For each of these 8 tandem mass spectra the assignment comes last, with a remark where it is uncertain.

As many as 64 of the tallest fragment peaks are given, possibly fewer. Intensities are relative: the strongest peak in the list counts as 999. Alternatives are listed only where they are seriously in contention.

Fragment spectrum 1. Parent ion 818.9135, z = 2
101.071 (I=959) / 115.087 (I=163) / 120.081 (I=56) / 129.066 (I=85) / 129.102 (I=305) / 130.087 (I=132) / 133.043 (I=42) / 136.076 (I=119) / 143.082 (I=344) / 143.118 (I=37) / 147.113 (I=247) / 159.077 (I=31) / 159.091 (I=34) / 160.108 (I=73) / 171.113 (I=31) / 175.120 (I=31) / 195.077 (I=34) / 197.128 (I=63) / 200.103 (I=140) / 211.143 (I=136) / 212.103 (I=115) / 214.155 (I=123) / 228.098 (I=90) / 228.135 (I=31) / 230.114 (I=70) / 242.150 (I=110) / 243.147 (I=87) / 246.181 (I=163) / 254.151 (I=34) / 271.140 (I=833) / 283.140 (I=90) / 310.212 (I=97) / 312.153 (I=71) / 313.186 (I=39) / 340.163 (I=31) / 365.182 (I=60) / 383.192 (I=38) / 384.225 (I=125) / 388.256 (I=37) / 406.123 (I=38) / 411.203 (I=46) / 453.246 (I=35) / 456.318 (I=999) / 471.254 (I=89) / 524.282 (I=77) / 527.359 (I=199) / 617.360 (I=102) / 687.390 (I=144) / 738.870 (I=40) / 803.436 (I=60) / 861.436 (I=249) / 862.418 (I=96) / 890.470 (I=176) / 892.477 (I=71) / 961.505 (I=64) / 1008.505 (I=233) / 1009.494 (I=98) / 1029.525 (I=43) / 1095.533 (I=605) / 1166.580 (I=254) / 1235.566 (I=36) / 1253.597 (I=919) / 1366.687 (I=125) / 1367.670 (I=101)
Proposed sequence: AAQLSASFC[Propionamide]C[Carbamidomethyl]APLVK [90%]
Bond coverage: 12 of 14
Measured neutral mass: 1635.812 Da
Residues whose order the peaks leave open: P12-L13
Fragment annotation:
147.113 y1
246.181 y2
456.318 y4
527.359 y5
687.390 y6
861.436 y7
1008.505 y8
1095.533 y9
1166.580 y10
1253.597 y11
1366.687 y12
143.082 b2
271.140 b3
384.225 b4
471.254 b5
129.102 y1-H2O
130.087 y1-NH3
738.870 y13-H2O²⁺
453.246 b5-H2O
524.282 b6-H2O
115.087 a2
243.147 a3
159.077 int. SA
200.103 int. AQ
211.143 int. PL
214.155 int. QL-CO
242.150 int. QL
310.212 int. PLV
313.186 int. AQL
406.123 int. C[Propionamide]C[Carbamidomethyl]A
101.071 immonium Q
120.081 immonium F
133.043 immonium C(cam)

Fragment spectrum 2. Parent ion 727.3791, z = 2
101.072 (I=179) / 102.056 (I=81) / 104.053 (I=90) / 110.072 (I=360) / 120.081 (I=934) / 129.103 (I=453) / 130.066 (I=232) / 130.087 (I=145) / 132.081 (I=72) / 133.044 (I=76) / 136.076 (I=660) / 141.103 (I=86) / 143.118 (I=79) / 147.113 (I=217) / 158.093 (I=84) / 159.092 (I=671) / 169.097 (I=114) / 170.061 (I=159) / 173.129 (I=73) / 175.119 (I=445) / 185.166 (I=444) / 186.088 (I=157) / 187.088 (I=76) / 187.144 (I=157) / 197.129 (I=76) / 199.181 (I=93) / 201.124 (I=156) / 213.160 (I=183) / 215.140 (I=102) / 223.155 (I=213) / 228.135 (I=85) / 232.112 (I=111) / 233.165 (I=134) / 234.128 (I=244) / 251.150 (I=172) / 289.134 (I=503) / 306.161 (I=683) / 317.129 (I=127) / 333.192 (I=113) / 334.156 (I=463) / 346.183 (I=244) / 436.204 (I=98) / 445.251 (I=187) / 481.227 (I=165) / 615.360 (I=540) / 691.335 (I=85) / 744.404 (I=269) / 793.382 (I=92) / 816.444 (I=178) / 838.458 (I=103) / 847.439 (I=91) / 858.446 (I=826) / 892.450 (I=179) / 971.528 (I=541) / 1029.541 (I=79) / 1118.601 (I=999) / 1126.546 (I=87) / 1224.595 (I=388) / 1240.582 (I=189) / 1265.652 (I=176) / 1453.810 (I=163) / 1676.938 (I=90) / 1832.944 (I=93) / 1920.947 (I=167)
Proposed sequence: WFFLNEGIVGNR at M+2 [99%]
Bond coverage: 9 of 11
Protein: Uncharacterized protein (Tb11.03.0330, Q387G9)
Measured neutral mass: 1452.744 Da (M+2 peak)
Residues whose order the peaks leave open: G7-I8, G10-N11
Fragment annotation:
175.119 y1
346.183 y3
445.251 y4
615.360 y6
744.404 y7
858.446 y8
971.528 y9
1118.601 y10
1265.652 y11
334.156 b2
481.227 b3
158.093 y1-NH3
691.335 b5-NH3
306.161 a2
185.166 int. IV-CO
213.160 int. IV
228.135 int. LN
102.056 immonium E
120.081 immonium F
159.092 immonium W

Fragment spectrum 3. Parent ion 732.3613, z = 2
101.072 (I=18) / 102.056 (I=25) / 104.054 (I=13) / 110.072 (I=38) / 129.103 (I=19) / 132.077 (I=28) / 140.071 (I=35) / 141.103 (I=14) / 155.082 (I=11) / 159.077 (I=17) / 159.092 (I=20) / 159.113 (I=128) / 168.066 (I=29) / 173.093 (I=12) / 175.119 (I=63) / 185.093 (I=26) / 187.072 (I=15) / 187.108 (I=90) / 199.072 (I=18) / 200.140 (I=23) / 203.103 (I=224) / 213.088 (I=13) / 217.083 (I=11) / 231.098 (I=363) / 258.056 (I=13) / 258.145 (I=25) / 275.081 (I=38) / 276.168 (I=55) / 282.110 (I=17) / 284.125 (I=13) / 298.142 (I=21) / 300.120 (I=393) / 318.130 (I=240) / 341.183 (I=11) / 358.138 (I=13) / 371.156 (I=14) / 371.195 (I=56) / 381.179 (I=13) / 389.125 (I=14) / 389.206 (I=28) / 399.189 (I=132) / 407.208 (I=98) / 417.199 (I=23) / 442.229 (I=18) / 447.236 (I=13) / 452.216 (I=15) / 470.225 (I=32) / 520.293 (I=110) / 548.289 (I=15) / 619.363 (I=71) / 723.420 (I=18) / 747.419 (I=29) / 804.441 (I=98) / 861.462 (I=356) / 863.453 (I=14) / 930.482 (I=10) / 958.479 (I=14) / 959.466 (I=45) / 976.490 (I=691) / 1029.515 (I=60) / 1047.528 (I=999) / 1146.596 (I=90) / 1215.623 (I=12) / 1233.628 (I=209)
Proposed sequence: TESVAN[Deamidated]GGQVLMTR [99%]
Bond coverage: 12 of 13
Measured neutral mass: 1462.708 Da
Residues whose order the peaks leave open: T1-E2
Fragment annotation:
175.119 y1
276.168 y2
407.208 y3
520.293 y4
619.363 y5
747.419 y6
804.441 y7
861.462 y8
976.490 y9
1047.528 y10
1146.596 y11
1233.628 y12
231.098 b2
318.130 b3
417.199 b4
958.479 y9-H2O
959.466 y9-NH3
1029.515 y10-H2O
1215.623 y12-H2O
213.088 b2-H2O
300.120 b3-H2O
399.189 b4-H2O
470.225 b5-H2O
203.103 a2
389.206 a4
159.077 int. AN[Deamidated]-CO
159.113 int. SV-CO
187.072 int. AN[Deamidated]
187.108 int. SV
199.072 int. ES-H2O
217.083 int. ES
258.145 int. SVA
358.138 int. N[Deamidated]GGQ
101.072 immonium Q
102.056 immonium E
104.054 immonium M

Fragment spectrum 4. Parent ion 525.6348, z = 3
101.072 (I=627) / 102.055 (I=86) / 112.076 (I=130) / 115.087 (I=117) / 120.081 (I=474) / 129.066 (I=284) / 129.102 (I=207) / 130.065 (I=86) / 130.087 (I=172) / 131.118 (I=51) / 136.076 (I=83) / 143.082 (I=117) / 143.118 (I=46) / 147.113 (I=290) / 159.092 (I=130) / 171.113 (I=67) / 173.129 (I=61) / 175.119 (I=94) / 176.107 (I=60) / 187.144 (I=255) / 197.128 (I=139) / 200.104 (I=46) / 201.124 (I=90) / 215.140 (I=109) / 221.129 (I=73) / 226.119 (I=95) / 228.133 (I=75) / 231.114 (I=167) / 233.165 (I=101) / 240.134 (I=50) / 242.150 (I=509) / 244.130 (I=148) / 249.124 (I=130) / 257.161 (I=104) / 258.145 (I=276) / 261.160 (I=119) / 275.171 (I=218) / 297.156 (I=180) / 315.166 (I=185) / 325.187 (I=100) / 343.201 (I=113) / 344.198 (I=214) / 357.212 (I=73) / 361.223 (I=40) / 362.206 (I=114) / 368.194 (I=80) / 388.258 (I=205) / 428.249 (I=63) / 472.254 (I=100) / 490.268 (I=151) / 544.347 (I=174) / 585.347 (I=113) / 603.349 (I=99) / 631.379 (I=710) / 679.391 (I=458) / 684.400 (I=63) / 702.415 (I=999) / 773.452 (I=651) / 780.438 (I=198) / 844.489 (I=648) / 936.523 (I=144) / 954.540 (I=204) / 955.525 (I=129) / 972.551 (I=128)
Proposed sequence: GALFTLQAAASK[Formyl]IQK [90%]
Bond coverage: 12 of 14
Protein: Variant surface glycoprotein MITAT 1.2 (P26332)
Measured neutral mass: 1573.883 Da
Residues whose order the peaks leave open: G1-A2, F4-T5
Fragment annotation:
147.113 y1
275.171 y2
388.258 y3
544.347 y4
631.379 y5
702.415 y6
773.452 y7
844.489 y8
972.551 y9
129.066 b2
242.150 b3
490.268 b5
603.349 b6
129.102 y1-H2O
130.087 y1-NH3
257.161 y2-H2O
258.145 y2-NH3
684.400 y6-H2O
343.201 y6-NH3²⁺
954.540 y9-H2O
955.525 y9-NH3
472.254 b5-H2O
585.347 b6-H2O
101.072 a2
115.087 int. AA-CO
143.082 int. AA
187.144 int. TL-CO
197.128 int. TL-H2O
200.104 int. QA
215.140 int. TL
221.129 int. FT-CO
226.119 int. SK[Formyl]-H2O
231.114 int. FT-H2O
233.165 int. LF-CO
244.130 int. SK[Formyl]
249.124 int. FT
261.160 int. LF
297.156 int. ASK[Formyl]-H2O
315.166 int. ASK[Formyl]
344.198 int. LFT-H2O
357.212 int. SK[Formyl]I
362.206 int. LFT
428.249 int. ASK[Formyl]I
120.081 immonium F

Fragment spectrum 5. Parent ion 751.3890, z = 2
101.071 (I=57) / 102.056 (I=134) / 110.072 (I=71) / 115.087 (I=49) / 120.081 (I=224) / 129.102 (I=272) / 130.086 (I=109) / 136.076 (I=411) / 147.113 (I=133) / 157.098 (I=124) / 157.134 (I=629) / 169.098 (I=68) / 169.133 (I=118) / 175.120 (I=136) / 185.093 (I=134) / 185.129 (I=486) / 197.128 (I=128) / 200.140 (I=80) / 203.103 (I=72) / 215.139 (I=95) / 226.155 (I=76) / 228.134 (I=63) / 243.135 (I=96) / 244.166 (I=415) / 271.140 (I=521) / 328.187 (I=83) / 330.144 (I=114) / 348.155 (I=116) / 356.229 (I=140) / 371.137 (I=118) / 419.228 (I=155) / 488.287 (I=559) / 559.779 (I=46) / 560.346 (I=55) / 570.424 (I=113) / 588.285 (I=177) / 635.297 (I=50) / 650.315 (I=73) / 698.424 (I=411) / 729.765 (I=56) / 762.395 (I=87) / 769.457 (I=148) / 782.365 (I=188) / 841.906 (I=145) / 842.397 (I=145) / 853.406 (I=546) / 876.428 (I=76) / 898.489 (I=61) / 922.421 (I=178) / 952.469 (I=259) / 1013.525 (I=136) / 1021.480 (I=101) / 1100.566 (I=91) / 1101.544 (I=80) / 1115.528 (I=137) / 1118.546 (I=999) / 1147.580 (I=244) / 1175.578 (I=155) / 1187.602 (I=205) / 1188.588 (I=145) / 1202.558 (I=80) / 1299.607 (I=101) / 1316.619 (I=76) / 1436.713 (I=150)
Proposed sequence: ALESSDEAPLPFPK at M+1 [90%]
Bond coverage: 10 of 13
Protein: NADPH--hemoprotein reductase (Tb11.01.0170, Q384I1)
Measured neutral mass: 1500.763 Da (M+1 peak)
Residues whose order the peaks leave open: A1-L2, P9-L10, P11-F12
Fragment annotation:
147.113 y1
244.166 y2
488.287 y4
698.424 y6
769.457 y7
898.489 y8
1013.525 y9
1100.566 y10
1187.602 y11
1316.619 y12
185.129 b2
129.102 y1-H2O
130.086 y1-NH3
226.155 y2-H2O
1299.607 y12-NH3
650.315 y12-NH3²⁺
157.134 a2
102.056 immonium E
120.081 immonium F

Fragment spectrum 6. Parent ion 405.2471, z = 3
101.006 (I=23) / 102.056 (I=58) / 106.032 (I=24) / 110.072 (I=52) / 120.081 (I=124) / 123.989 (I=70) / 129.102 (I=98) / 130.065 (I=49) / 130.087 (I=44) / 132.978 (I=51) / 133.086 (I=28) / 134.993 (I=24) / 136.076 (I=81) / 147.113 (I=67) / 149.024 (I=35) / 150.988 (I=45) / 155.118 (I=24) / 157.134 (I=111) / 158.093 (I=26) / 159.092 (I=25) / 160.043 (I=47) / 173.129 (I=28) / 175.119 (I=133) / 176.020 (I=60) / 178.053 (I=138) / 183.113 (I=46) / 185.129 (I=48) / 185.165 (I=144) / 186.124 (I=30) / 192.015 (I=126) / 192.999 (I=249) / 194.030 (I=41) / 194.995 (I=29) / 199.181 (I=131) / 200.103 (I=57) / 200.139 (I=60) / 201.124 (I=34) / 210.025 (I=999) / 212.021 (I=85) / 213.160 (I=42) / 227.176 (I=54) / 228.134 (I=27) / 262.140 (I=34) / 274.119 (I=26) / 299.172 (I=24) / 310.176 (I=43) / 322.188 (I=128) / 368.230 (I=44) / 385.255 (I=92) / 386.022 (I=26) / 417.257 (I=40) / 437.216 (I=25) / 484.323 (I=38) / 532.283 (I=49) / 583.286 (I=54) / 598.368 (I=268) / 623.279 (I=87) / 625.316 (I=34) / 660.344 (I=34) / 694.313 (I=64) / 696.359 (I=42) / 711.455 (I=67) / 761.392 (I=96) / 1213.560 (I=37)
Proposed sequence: LLLLTQN[Deamidated]NKR [85%]
Bond coverage: 6 of 9
Protein: Protein kinase A regulatory subunit (Tb11.02.2210, Q385V6)
Measured neutral mass: 1212.719 Da
Residues whose order the peaks leave open: N8-K9
Fragment annotation:
175.119 y1
417.257 y3
532.283 y4
660.344 y5
761.392 y6
227.176 b2
158.093 y1-NH3
199.181 a2

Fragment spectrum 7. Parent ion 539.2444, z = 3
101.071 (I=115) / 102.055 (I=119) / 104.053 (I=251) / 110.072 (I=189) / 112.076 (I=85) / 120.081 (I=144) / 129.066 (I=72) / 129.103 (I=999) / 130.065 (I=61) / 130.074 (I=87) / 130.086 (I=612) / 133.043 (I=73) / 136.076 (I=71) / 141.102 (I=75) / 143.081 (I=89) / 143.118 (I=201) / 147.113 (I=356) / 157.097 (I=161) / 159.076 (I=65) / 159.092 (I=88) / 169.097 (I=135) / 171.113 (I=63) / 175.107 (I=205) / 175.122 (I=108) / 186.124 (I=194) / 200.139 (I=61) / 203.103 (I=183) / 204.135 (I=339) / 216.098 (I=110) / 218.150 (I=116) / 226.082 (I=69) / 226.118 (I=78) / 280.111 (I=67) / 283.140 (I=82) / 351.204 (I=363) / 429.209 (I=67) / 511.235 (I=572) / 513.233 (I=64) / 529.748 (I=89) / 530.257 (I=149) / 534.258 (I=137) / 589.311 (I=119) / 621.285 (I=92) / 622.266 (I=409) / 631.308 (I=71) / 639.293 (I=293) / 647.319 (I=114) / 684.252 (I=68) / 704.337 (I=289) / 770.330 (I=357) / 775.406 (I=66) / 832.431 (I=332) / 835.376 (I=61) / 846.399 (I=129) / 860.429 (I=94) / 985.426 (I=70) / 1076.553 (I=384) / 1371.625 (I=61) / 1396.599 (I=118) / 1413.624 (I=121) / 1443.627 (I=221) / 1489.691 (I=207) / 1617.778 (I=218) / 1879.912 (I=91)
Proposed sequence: TTNK[Carbamidomethyl]ETNMQC[Carbamidomethyl]FGK [65%]; else TTNKE[Carbamidomethyl]TNMQC[Carbamidomethyl]FGK [10%]
The peaks do not settle the modification site.
Measured neutral mass: 1614.711 Da
Fragment annotation for the first candidate:
147.113 y1
204.135 y2
351.204 y3
511.235 y4
639.293 y5
770.330 y6
985.426 y8
1413.624 y11
203.103 b2
631.308 b5
846.399 b7
129.103 y1-H2O
130.086 y1-NH3
186.124 y2-H2O
622.266 y5-NH3
1396.599 y11-NH3
175.107 a2
216.098 int. TN
429.209 int. NK[Carbamidomethyl]E
530.257 int. TNK[Carbamidomethyl]E
101.071 immonium Q
102.055 immonium E
104.053 immonium M
120.081 immonium F
133.043 immonium C(cam)

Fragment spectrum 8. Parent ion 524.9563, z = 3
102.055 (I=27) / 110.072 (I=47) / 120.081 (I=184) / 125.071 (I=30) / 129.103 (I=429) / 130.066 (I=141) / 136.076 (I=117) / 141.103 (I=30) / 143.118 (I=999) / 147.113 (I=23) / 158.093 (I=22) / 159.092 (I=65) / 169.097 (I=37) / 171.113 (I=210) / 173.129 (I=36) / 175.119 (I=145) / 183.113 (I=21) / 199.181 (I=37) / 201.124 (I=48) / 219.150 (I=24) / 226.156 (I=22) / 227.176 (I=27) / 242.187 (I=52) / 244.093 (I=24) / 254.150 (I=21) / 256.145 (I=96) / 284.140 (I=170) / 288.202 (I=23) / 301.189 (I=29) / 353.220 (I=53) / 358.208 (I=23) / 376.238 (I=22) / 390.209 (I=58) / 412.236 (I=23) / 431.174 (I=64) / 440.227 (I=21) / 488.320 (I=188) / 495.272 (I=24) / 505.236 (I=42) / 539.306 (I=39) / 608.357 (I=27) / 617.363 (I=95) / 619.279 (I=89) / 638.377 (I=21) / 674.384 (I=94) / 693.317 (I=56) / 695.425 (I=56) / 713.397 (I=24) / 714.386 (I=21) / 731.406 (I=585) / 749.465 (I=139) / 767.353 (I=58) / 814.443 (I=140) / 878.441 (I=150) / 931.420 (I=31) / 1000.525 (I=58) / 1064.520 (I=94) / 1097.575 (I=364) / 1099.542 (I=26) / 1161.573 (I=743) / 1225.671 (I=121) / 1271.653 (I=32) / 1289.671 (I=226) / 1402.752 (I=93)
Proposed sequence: GIIKPWM[Oxidation]GGEISLR [99%]
Bond coverage: 11 of 13
Protein: Bifunctional ligase/repressor BirA (birA, P06709)
Measured neutral mass: 1571.847 Da
Termini: one end was not made by the enzyme
Residues whose order the peaks leave open: G1-I2, I11-S12
Fragment annotation:
175.119 y1
288.202 y2
488.320 y4
617.363 y5
674.384 y6
731.406 y7
878.441 y8
1064.520 y9
1161.573 y10
1289.671 y11
1402.752 y12
171.113 b2
695.425 b6
158.093 y1-NH3
358.208 y3-NH3
713.397 y7-H2O
814.443 y8-CH4SO
1000.525 y9-CH4SO
1097.575 y10-CH4SO
1225.671 y11-CH4SO
1271.653 y11-H2O
143.118 a2
173.129 int. IS-CO
183.113 int. IS-H2O
199.181 int. II-CO
201.124 int. IS
226.156 int. KP
227.176 int. II
242.187 int. IK
244.093 int. GGE
256.145 int. PW-CO
284.140 int. PW
412.236 int. KPW
431.174 int. PWM[Oxidation]
102.055 immonium E
159.092 immonium W

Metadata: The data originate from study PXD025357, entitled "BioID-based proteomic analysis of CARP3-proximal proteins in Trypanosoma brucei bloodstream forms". Sample from Trypanosoma brucei. The digestion used trypsin. The peptides were measured on Q Exactive. The software merged each recognised isotope cluster into one peak at charge 1.